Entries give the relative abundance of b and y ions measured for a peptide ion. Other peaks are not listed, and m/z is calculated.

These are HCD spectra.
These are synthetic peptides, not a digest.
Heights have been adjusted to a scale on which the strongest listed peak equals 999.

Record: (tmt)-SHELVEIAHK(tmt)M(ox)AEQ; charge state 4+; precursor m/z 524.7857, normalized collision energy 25
* m=147.076 i=140 y1
* m=227.634 i=200 b2^2
* m=276.119 i=20 y2
* m=292.156 i=869 b3^2
* m=347.156 i=20 y3
* m=348.698 i=819 b4^2
* m=398.232 i=210 b5^2
* m=415.898 i=20 b9^3
* m=454.261 i=450 b2
* m=462.753 i=140 b6^2
* m=467.585 i=40 y10^3
* m=494.192 i=30 y4
* m=494.758 i=60 y6^2
* m=505.280 i=60 y11^3
* m=519.295 i=60 b7^2
* m=530.276 i=130 y7^2
* m=534.984 i=130 b10^3
* m=548.294 i=20 y12^3
* m=554.814 i=50 b8^2
* m=583.304 i=240 b3
* m=583.996 i=70 b11^3
* m=586.818 i=160 y8^2
* m=607.675 i=100 b12^3
* m=623.343 i=20 b9^2
* m=650.689 i=330 b13^3
* m=651.340 i=839 y9^2
* m=696.388 i=70 b4
* m=700.874 i=999 y10^2
* m=757.416 i=460 y11^2
* m=821.937 i=110 y12^2
* m=851.449 i=30 y5

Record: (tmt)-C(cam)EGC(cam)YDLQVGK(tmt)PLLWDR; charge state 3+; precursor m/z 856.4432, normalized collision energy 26
* m=175.119 i=791 y1
* m=290.146 i=42 y2
* m=390.201 i=125 b1
* m=476.225 i=83 y3
* m=519.243 i=166 b2
* m=576.265 i=125 b3
* m=589.309 i=83 y4
* m=607.366 i=83 y8^2
* m=656.901 i=83 y9^2
* m=720.930 i=83 y10^2
* m=736.296 i=250 b4
* m=777.472 i=666 y11^2
* m=799.446 i=458 y6
* m=834.985 i=42 y12^2
* m=884.942 i=375 b11^2
* m=899.359 i=83 b5
* m=990.010 i=125 b13^2
* m=1014.386 i=999 b6
* m=1025.043 i=83 y15^2
* m=1046.552 i=83 b14^2
* m=1127.470 i=166 b7
* m=1197.105 i=291 b16^2
* m=1213.725 i=291 y8
* m=1255.528 i=166 b8
* m=1312.794 i=125 y9

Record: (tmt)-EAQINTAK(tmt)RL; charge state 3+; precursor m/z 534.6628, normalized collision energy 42
* m=132.102 i=30 y1
* m=288.203 i=50 y2
* m=358.753 i=30 y4^2
* m=359.213 i=340 b1
* m=409.276 i=50 y5^2
* m=430.250 i=400 b2
* m=466.298 i=80 y6^2
* m=522.840 i=50 y7^2
* m=558.308 i=999 b3
* m=586.869 i=70 y8^2
* m=622.388 i=310 y9^2
* m=657.893 i=170 b8^2
* m=671.393 i=220 b4
* m=785.435 i=140 b5
* m=817.546 i=40 y5
* m=886.483 i=30 b6
* m=931.589 i=120 y6
* m=957.520 i=60 b7
* m=1044.673 i=50 y7

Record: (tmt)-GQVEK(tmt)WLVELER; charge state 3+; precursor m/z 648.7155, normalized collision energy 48
* m=175.119 i=999 y1
* m=287.192 i=220 b1
* m=304.162 i=90 y2
* m=415.250 i=480 b2
* m=417.246 i=310 y3
* m=500.813 i=549 b5^2
* m=514.319 i=210 b3
* m=546.288 i=120 y4
* m=593.853 i=420 b6^2
* m=643.361 i=300 b4
* m=645.357 i=110 y5
* m=650.395 i=290 b7^2
* m=651.393 i=40 y8^2
* m=699.929 i=70 b8^2
* m=758.441 i=130 y6
* m=764.450 i=50 b9^2
* m=765.448 i=20 y10^2
* m=885.514 i=50 b11^2
* m=944.520 i=90 y7

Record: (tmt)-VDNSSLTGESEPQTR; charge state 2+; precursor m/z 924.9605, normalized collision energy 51
* m=175.119 i=689 y1
* m=276.167 i=210 y2
* m=329.239 i=400 b1
* m=404.225 i=40 y3
* m=444.266 i=999 b2
* m=501.278 i=889 y4
* m=558.308 i=310 b3
* m=645.341 i=290 b4
* m=717.353 i=90 y6
* m=732.373 i=380 b5
* m=845.457 i=100 b6
* m=903.417 i=20 y8
* m=946.504 i=20 b7
* m=1003.526 i=40 b8
* m=1132.568 i=20 b9

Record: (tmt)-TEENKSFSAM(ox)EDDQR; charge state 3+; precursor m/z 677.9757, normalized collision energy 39
* m=175.119 i=190 y1
* m=303.178 i=999 y2
* m=331.218 i=160 b1
* m=416.224 i=40 b5^2
* m=418.204 i=150 y3
* m=459.740 i=100 b6^2
* m=460.260 i=350 b2
* m=533.231 i=90 y4
* m=589.303 i=390 b3
* m=662.274 i=90 y5
* m=703.346 i=300 b4
* m=809.309 i=20 y6
* m=831.441 i=90 b5
* m=880.346 i=20 y7
* m=918.473 i=20 b6
* m=967.379 i=30 y8
* m=1114.447 i=10 y9
* m=1201.479 i=10 y10

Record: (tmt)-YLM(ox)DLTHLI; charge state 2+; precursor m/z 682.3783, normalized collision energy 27
* m=245.186 i=53 y2
* m=382.245 i=160 y3
* m=393.234 i=13 b1
* m=483.293 i=40 y4
* m=560.289 i=999 b7^2
* m=596.377 i=67 y5
* m=616.831 i=853 b8^2
* m=653.353 i=13 b3
* m=768.380 i=93 b4
* m=881.464 i=80 b5
* m=982.512 i=280 b6
* m=1119.571 i=27 b7

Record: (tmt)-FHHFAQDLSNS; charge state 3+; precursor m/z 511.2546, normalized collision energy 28
* m=106.050 i=70 y1
* m=220.093 i=60 y2
* m=307.125 i=10 y3
* m=326.182 i=70 b3^2
* m=377.239 i=10 b1
* m=399.716 i=90 b4^2
* m=435.235 i=80 b5^2
* m=499.264 i=150 b6^2
* m=514.298 i=90 b2
* m=556.777 i=999 b7^2
* m=613.319 i=250 b8^2
* m=651.356 i=60 b3
* m=656.835 i=140 b9^2
* m=713.857 i=80 b10^2
* m=798.425 i=30 b4
* m=869.462 i=20 b5

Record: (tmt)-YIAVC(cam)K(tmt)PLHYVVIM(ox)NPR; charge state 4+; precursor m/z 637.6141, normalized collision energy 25
* m=514.307 i=999 b9^3
* m=568.662 i=999 b10^3
* m=597.359 i=400 b6^2
* m=601.685 i=999 b11^3
* m=634.707 i=599 b12^3
* m=646.334 i=200 y5
* m=702.428 i=599 b8^2
* m=745.403 i=599 y6
* m=770.957 i=400 b9^2
* m=844.471 i=599 y7
* m=1007.534 i=400 y8

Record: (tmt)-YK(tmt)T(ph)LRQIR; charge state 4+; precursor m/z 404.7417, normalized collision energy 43
* m=175.119 i=999 y1
* m=286.685 i=50 y4^2
* m=288.203 i=310 y2
* m=343.227 i=190 y5^2
* m=375.749 i=569 b2^2
* m=393.234 i=250 b1
* m=416.262 i=450 y3
* m=572.363 i=30 y4